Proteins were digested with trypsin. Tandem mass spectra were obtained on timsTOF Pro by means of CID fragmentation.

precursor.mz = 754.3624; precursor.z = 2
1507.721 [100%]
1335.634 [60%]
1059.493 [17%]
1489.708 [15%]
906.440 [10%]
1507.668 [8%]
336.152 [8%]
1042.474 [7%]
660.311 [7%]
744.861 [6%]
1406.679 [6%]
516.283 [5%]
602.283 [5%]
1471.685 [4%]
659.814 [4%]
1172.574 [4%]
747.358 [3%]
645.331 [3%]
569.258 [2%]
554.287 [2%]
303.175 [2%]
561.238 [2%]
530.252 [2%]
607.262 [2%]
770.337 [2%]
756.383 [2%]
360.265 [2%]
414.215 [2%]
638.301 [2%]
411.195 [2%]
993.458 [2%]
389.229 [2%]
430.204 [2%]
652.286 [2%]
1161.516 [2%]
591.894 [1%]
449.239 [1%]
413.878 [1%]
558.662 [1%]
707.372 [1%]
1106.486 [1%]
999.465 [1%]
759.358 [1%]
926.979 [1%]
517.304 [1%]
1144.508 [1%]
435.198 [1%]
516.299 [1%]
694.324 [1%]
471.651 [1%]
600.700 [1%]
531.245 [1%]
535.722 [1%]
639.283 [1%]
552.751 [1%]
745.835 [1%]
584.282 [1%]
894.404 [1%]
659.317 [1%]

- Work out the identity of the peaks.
  1507.721 = p+ | 1335.634 = y10+ | 1059.493 = y8+ | 906.440 = y7+ | 336.152 = b3+ | 1042.474 = y8-NH3+ | 1406.679 = y11+ | 516.283 = y4+ | 602.283 = b5+ | 659.814 = y10-NH3++ | 1172.574 = y9+ | 645.331 = y5+ | 303.175 = y2+ | 530.252 = y8++ | 414.215 = internal LH(ox)F | 430.204 = internal YLH(ox) | 449.239 = b4+ | 1106.486 = b9+ | 584.282 = b5-H2O+ | 659.317 = y10-H2O++

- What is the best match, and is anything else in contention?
  - TAYLH(ox)FNENVQR | 90%

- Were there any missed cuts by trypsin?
  Zero missed sites.